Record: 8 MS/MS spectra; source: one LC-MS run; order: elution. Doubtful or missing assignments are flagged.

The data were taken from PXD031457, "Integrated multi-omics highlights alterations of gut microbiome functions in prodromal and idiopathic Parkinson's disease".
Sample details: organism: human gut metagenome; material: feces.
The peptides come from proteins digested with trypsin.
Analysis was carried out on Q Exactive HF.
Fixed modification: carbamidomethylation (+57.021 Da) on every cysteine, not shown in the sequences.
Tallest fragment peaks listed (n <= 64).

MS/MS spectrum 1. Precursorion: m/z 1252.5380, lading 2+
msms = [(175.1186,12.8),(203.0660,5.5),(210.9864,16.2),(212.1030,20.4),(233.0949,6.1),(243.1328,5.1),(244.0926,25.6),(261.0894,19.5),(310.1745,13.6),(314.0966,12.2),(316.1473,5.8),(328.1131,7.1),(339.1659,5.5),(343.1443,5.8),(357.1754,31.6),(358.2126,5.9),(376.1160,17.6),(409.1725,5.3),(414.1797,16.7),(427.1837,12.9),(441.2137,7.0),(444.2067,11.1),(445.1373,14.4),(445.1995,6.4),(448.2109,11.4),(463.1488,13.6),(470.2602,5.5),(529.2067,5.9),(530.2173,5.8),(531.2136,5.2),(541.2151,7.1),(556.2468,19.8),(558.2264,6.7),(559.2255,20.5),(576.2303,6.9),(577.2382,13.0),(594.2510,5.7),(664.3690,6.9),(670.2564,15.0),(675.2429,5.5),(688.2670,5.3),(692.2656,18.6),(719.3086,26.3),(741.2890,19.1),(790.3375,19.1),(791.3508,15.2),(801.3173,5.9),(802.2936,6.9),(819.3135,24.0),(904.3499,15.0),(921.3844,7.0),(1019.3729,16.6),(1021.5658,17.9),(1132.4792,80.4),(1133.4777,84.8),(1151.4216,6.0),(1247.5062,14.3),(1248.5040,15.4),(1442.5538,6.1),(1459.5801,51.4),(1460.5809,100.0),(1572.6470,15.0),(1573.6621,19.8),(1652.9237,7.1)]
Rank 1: MDDTLNEIIPDDPN(deam)QAYDMYK at M+2
Certainty: low
Lower-ranked matches: MDDTLNEIIPDDPNQ(deam)AYDMYK at M+2 (very low)
Fragment ions (best match): 310.17: y2 | 441.21: y3 | 445.14: b4-H2O | 463.15: b4 | 556.25: y4 | 558.23: b5-H2O | 559.23: b5-H2O isotope | 576.23: b5 | 577.24: b5 isotope | 719.31: y5 | 790.34: y6 | 802.29: b7-NH3 | 819.31: b7

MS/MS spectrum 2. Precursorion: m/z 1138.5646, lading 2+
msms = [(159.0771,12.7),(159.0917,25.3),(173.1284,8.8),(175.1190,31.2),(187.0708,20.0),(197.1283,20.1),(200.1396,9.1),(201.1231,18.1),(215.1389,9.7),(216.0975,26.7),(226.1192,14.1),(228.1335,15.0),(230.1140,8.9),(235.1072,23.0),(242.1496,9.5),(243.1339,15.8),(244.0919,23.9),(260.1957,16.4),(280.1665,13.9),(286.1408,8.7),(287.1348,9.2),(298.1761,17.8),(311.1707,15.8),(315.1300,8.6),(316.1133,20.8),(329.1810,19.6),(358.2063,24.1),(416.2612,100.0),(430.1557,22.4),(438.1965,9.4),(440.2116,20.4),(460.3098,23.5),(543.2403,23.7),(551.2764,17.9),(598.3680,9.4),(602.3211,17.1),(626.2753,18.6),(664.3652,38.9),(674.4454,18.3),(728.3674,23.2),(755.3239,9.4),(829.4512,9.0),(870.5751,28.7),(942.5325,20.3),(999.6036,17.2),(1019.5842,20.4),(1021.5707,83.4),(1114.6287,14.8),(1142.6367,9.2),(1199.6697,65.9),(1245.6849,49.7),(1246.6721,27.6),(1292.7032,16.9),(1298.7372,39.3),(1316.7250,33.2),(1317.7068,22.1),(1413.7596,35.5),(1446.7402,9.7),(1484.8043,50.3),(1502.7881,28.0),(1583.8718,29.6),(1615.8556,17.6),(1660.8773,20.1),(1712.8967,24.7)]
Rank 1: DAENLTEWAMDEPVTLTVLK at M+1
Certainty: very high
Lower-ranked matches: -
Fragment ions: 159.08: a2 | 159.09: immonium W | 187.07: b2 | 260.20: y2 | 280.17: internal PVT-H2O | 298.18: internal PVT | 311.17: internal NLT-H2O | 315.13: internal AEN | 316.11: b3 | 329.18: internal NLT | 430.16: b4 | 460.31: y4 | 543.24: b5 | 626.28: b6-H2O | 674.45: y6 | 755.32: b7-H2O | 870.58: y8 | 999.60: y9 | 1114.63: y10 | 1245.68: y11 | 1316.73: y12 | 1502.79: y13

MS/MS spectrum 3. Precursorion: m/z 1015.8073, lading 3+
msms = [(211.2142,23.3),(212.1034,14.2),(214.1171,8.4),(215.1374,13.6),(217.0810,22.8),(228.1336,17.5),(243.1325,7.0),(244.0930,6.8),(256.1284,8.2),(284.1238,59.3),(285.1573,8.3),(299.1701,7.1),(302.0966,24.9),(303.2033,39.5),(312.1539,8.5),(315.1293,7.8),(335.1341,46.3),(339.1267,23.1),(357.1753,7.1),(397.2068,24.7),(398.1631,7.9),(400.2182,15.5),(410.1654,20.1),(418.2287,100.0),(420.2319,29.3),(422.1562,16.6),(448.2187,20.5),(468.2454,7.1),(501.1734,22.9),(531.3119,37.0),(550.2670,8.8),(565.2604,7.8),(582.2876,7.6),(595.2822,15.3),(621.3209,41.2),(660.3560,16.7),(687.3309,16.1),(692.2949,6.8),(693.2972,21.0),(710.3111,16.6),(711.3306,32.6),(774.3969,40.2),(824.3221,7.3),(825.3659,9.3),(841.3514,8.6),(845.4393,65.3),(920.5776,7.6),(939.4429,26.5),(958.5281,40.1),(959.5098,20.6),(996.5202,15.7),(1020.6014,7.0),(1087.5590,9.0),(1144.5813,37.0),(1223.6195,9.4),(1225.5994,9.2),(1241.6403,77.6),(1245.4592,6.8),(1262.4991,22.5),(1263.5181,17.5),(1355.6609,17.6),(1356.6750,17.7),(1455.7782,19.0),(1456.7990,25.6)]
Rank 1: YGNLFDMYEEITDVNPGELANEIN(deam)GVK
Certainty: very high
Lower-ranked matches: -
Fragment ions: 212.10: internal NP | 214.12: internal VN | 215.14: internal IT | 217.08: internal TD | 228.13: internal NL | 243.13: internal EI | 244.09: internal NE | 284.12: internal PGE | 285.16: internal GNL | 299.17: internal LAN | 303.20: y3 | 315.13: internal ANE | 335.13: b3 | 357.18: internal NEI | 397.21: internal PGEL | 398.16: internal NPGE | 400.22: y4-H2O | 418.23: y4 | 422.16: internal YEE | 448.22: b4 | 468.25: internal PGELA | 531.31: y5 | 582.29: internal PGELAN | 595.28: b5 | 621.32: y12++ | 660.36: y6 | 692.29: b6-H2O | 710.31: b6 | 774.40: y7 | 824.32: b7-NH3 | 841.35: b7 | 845.44: y8 | 958.53: y9 | 1087.56: y10 | 1144.58: y11 | 1223.62: y12-H2O | 1241.64: y12 | 1262.50: b10

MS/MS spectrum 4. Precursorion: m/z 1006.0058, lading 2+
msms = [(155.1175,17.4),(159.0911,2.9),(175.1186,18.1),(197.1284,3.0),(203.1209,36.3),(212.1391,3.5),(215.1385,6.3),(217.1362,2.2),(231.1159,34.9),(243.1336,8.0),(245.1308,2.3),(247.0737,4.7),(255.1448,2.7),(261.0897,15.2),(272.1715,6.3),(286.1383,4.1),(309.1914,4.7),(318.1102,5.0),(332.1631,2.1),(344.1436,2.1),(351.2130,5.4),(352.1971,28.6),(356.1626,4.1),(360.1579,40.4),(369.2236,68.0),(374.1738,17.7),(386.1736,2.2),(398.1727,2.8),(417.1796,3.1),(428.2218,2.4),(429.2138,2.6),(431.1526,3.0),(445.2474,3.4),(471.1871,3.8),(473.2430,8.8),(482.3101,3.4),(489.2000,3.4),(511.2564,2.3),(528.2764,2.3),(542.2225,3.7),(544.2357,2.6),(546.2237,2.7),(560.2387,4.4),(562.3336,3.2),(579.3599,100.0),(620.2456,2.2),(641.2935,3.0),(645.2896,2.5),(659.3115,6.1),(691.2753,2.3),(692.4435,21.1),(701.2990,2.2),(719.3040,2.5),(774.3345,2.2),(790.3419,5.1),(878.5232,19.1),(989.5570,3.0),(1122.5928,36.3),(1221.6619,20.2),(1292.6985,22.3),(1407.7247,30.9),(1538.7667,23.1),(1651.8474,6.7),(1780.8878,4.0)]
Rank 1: VMELMDAVDT(fo)WIPLPPR
Certainty: high
Lower-ranked matches: -
Fragment ions: 159.09: immonium W | 175.12: y1 | 203.12: a2 | 215.14: internal EL-CO | 217.14: internal LM-CO | 231.12: b2 | 243.13: internal EL | 245.13: internal LM | 247.07: internal MD | 255.14: y2-NH3 | 261.09: internal ME | 272.17: y2 | 286.14: internal DAV | 318.11: internal MDA | 332.16: a3 | 344.14: internal VDT(fo) | 351.21: y3-H2O | 352.20: y3-NH3 | 356.16: internal MEL-H2O | 360.16: b3 | 369.22: y3 | 374.17: internal MEL | 417.18: internal MDAV | 429.21: internal T(fo)WI | 431.15: internal DT(fo)W | 445.25: a4 | 473.24: b4 | 482.31: y4 | 489.20: internal ELMD | 544.24: internal DT(fo)WI | 562.33: y5-NH3 | 579.36: y5 | 692.44: y6 | 701.30: b6-H2O | 719.30: b6 | 790.34: b7 | 878.52: y7 | 989.56: y8-H2O | 1122.59: y9 | 1221.66: y10 | 1292.70: y11 | 1407.72: y12 | 1538.77: y13 | 1651.85: y14 | 1780.89: y15

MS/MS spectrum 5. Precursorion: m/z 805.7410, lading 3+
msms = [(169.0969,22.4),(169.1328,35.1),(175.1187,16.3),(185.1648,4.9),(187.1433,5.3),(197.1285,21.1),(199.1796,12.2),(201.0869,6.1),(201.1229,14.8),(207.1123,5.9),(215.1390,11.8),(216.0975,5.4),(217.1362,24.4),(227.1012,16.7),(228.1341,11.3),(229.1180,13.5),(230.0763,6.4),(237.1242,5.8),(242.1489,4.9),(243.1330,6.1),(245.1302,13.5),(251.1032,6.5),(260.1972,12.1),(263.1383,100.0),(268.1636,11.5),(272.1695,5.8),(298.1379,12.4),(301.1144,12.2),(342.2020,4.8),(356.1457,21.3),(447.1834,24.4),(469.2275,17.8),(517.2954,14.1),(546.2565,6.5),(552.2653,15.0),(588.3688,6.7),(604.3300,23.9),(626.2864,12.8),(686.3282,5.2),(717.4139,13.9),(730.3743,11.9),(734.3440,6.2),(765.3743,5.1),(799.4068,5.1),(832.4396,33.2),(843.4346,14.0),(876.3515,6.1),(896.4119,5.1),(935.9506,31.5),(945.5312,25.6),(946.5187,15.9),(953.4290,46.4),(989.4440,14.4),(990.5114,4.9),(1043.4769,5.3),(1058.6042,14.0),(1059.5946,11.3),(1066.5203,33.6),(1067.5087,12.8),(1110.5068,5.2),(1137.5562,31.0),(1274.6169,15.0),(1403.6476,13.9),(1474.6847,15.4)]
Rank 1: LMDYTPEEITYLIDLSQELK at M+1
Certainty: high
Lower-ranked matches: -
Fragment ions: 217.14: a2 | 245.13: b2 | 260.20: y2 | 517.30: y4 | 604.33: y5 | 717.41: y6 | 799.41: parent-H2O+++ | 832.44: y7 | 945.53: y8 | 1058.60: y9

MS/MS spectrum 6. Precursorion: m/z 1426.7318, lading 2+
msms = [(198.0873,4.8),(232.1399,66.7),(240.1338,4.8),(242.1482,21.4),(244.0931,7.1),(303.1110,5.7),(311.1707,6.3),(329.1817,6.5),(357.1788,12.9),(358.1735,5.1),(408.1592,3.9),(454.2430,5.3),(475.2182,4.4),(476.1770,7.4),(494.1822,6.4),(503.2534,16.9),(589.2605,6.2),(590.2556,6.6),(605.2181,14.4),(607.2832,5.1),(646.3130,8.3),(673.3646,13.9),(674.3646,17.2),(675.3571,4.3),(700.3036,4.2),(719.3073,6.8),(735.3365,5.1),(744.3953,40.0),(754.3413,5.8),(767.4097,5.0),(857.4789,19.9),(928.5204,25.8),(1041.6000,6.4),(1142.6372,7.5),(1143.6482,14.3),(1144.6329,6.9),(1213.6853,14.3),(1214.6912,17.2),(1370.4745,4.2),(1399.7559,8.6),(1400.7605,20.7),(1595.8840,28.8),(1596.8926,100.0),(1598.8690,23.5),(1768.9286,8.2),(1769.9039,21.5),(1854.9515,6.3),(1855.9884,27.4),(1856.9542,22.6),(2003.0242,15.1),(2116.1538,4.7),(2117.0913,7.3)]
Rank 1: IQSYNELFSGDPVWATLAIAGLGVDGR at M+3
Certainty: very high
Lower-ranked matches: -
Fragment ions: 232.14: y2 | 242.15: b2 | 244.09: internal NE | 311.17: b3-H2O | 329.18: b3 | 454.24: internal PVWA | 475.22: b4-NH3 | 494.18: internal SYNE | 503.25: y5 | 589.26: b5-NH3 | 673.36: y7 | 674.36: y7 isotope | 735.34: b6 | 744.40: y8 | 857.48: y9 | 928.52: y10 | 1041.60: y11 | 1142.64: y12 | 1143.65: y12 isotope | 1213.69: y13 | 1214.69: y13 isotope | 1399.76: y14 | 1400.76: y14 isotope | 1595.88: y16 | 1596.89: y16 isotope | 1854.95: y19

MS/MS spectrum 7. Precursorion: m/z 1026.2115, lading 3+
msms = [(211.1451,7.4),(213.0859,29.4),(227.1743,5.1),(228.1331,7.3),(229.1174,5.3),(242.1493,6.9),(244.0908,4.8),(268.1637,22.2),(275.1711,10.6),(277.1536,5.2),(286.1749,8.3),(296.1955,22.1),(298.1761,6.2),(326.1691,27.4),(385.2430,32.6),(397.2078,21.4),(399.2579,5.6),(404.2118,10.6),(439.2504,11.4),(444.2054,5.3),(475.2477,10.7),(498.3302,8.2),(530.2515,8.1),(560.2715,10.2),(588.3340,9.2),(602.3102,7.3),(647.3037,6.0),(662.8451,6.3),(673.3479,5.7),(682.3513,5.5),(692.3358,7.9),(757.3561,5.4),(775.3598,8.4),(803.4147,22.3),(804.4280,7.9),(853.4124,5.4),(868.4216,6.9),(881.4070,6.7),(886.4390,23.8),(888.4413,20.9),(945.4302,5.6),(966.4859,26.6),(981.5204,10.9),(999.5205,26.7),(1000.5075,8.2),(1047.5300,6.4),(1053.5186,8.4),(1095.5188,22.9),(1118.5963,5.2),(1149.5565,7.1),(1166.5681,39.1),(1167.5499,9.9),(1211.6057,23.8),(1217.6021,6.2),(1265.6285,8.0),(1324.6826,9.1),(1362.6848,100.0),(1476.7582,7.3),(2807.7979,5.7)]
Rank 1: VTLAIASDDLPDLLYLPVAEYSQLAEAGK at M+1
Certainty: very high
Lower-ranked matches: -
Fragment ions: 213.09: internal PD | 227.17: internal LL | 229.12: internal DL | 242.15: internal QL | 268.16: internal PVA | 275.17: y3 | 277.15: internal LY | 286.17: internal TLA | 296.20: b3-H2O | 326.17: internal DLP | 385.24: b4 | 397.21: internal PVAE | 399.26: internal TLAI | 404.21: y4 | 439.25: internal LPDL | 475.25: y5 | 498.33: b5 | 560.27: internal PVAEY | 588.33: y6 | 602.31: internal PDLLY | 647.30: internal PVAEYS | 673.35: y13-NH3++ | 803.41: y8 | 868.42: b9-H2O | 886.44: b9 | 966.49: y9 | 981.52: b10-H2O | 999.52: b10 | 1095.52: y10 | 1149.56: y11-NH3 | 1166.57: y11 | 1211.61: b12 | 1265.63: y12 | 1324.68: b13 | 1362.68: y13

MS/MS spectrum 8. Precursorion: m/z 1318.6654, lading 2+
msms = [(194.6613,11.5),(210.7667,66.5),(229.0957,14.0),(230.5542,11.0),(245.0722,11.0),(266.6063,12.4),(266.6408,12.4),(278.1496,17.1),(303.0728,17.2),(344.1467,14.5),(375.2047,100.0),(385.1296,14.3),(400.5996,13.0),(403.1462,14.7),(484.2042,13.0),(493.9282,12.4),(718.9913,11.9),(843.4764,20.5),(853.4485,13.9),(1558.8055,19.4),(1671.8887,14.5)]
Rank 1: SADEVYEAVISDLESAIGLNALPMK at M+1
Certainty: high
Lower-ranked matches: -
Fragment ions: 278.15: y2 | 375.20: y3 | 385.13: b4-H2O | 403.15: b4 | 484.20: b5-H2O | 843.48: y8 | 1558.81: y15 | 1671.89: y16